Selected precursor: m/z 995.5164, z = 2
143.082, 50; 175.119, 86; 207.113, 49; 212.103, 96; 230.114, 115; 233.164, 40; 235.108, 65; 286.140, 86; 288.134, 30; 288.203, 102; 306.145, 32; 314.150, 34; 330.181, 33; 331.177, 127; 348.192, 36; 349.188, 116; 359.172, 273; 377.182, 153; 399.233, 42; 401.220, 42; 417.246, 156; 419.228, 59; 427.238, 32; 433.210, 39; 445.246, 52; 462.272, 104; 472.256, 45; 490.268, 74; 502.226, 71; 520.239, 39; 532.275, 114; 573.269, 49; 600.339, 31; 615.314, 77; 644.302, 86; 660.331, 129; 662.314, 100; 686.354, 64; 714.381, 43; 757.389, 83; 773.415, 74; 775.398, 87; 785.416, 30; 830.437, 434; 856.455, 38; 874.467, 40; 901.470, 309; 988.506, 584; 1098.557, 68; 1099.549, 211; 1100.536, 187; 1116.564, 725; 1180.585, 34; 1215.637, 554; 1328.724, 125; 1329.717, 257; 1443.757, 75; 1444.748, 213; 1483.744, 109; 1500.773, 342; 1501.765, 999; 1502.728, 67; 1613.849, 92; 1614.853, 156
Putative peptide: AASFIGDLVQSAGLQDELR
Confidence: confident
Other candidates: none found
Theoretical neutral mass: 1989.0167 Da | Error: +0.8 ppm | Bonds covered: 17 of 18 | Protein: Phosphoacetylglucosamine mutase (SMACR_05188, A0A8S8ZSI7) | Observed mass: 1989.018 Da | Order not fixed by the main ion series: none
Fragment ions: y1+ at 175.119; y2+ at 288.203; y3+ at 417.246; y4+ at 532.275; y5+ at 660.331; y6+ at 773.415; y7+ at 830.437; y8+ at 901.470; y9+ at 988.506; y10+ at 1116.564; y11+ at 1215.637; y12+ at 1328.724; y13+ at 1443.757; y14+ at 1500.773; y15+ at 1613.849; b2+ at 143.082; b3+ at 230.114; b4+ at 377.182; b5+ at 490.268; b7+ at 662.314; b8+ at 775.398; b9+ at 874.467; y3-H2O+ at 399.233; y10-H2O+ at 1098.557; y14-NH3+ at 1483.744; b3-H2O+ at 212.103; b4-H2O+ at 359.172; b5-H2O+ at 472.256; b7-H2O+ at 644.302; b8-H2O+ at 757.389; b9-H2O+ at 856.455; a4+ at 349.188; a5+ at 462.272; internal SF-CO at 207.113; internal SF at 235.108; internal IGD at 286.140; internal ASF-H2O at 288.134; internal ASF at 306.145; internal SFI-H2O at 330.181; internal SFI at 348.192; internal ASFI at 419.228; internal FIGD at 433.210; y15+ 13C at 1614.853

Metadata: The sample material stems from Sordaria macrospora. The sample: strain: R19027 (wild type); genotype: wild type; genome: PRJNA391581; material: mycelium; time: 7 days; medium: BMM liquid medium; method: trypsin digestion, pH 8. The protease used was trypsin.